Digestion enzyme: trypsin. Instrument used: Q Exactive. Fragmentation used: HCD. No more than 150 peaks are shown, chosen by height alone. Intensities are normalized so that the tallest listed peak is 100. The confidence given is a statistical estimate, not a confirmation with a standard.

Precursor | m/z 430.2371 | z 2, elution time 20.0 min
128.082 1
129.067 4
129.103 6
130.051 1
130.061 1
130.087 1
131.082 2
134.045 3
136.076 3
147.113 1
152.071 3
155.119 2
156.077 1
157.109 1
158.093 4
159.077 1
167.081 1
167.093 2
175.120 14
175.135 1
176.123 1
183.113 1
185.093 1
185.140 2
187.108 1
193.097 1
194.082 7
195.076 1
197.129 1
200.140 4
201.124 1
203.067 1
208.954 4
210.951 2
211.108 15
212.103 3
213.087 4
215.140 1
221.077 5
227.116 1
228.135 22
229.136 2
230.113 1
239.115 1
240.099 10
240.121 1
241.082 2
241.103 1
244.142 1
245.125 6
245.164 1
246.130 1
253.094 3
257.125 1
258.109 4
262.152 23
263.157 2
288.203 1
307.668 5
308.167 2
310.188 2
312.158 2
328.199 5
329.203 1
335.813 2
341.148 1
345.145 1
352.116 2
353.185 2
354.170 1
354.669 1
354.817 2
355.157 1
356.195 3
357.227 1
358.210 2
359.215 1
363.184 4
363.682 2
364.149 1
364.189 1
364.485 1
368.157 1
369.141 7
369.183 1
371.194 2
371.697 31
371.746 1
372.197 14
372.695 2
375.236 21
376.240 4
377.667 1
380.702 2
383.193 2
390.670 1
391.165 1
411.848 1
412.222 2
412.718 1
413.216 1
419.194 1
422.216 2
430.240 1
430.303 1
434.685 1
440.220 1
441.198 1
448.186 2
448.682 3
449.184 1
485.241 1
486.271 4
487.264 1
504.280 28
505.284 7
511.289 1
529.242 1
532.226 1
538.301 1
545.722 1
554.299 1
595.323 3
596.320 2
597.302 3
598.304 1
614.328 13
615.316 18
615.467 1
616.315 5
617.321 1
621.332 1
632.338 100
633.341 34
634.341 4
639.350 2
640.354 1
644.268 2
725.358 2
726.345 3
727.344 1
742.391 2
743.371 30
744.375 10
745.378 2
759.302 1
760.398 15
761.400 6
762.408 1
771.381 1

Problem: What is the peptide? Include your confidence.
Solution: VQQELSR
Conf.: probable

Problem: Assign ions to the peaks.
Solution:
y1 175.12
y2 262.15
y3 375.24
y4 504.28
y5 632.34
y6 760.40
y6^2 380.70
b2 228.14
b3 356.20
b4 485.24
y1-18 157.11
y1-17 158.09
y2-18 244.14
y2-17 245.13
y3-18 357.23
y3-17 358.21
y4-18 486.27
y5-18 614.33
y5-17 615.32
y5-18^2 307.67
y6-18 742.39
y6-17 743.37
y6-18^2 371.70
b2-17 211.11
a2 200.14
a3 328.20
precursor^2 430.24
internal LS-18 183.11
internal LS 201.12
internal QE-28 230.11
internal QE-18 240.10
internal QQ 257.13
internal QE 258.11
internal QEL-18 353.19
internal QEL 371.19
y1 iso1 176.12
b2 iso1 229.14
internal QE-18 iso1 241.10
y2-17 iso1 246.13
y2 iso1 263.16
y5-18^2 iso1 308.17
a3 iso1 329.20
y3-17 iso1 359.22
y6-18^2 iso1 372.20
y6-18^2 iso2 372.70
y3 iso1 376.24
y4 iso1 505.28
y5-17 iso1 616.32
y5-17 iso2 617.32
y5 iso1 633.34
y5 iso2 634.34
y6-17 iso1 744.38
y6-17 iso2 745.38
y6 iso1 761.40
y6 iso2 762.41

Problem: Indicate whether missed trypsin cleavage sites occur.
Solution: No.

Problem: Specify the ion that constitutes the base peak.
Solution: That's y5 at m/z 632.338, in other words the last 5 residues (QELSR), charge 1+.